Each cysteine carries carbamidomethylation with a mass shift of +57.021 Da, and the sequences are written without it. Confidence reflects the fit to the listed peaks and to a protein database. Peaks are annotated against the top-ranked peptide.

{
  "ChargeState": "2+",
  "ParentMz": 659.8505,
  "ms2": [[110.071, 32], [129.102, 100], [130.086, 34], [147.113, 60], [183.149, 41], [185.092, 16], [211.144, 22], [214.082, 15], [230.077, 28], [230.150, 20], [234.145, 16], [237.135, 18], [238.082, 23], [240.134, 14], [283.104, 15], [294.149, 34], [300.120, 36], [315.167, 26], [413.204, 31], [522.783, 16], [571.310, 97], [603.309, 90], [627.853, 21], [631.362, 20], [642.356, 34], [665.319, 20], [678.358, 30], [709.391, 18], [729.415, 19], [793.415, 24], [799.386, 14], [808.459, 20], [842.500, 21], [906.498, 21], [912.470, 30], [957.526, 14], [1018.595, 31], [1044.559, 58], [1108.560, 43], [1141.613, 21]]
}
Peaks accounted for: y1-H2O+ (129.102); y1-NH3+ (130.086); y1+ (147.113); a2+ (183.149); b2+ (211.144); y2-CH4SO+ (230.150); y2+ (294.149); int PSD (300.120); b4+ (413.204); y10-CH4SO++ (571.310); y10++ (603.309); parent-CH4SO++ (627.853); y5+ (665.319); y6-CH4SO+ (729.415); y6+ (793.415); y7-CH4SO+ (842.500); y7+ (906.498); b8+ (912.470); y8-CH4SO+ (957.526); y9-CH4SO+ (1044.559); y9+ (1108.560); y10-CH4SO+ (1141.613)
Best hit: LPSDLKEEIM(ox)K
Conf.: secure, 99%
Calculated mass: 1317.6850 Da
Precursor mass error: +1.1 ppm
Matched intensity: 69%
Cleavages seen: 8 of 10
Stretches of unproven order: S3-D4

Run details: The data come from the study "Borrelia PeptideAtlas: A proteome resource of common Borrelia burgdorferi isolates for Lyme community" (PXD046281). organism=Borreliella burgdorferi. Conditions of this sample: run type: fraction series; strain: B31-5A4; extract: total proteome, high pH reversed-phase fractionation; fraction: fraction 12.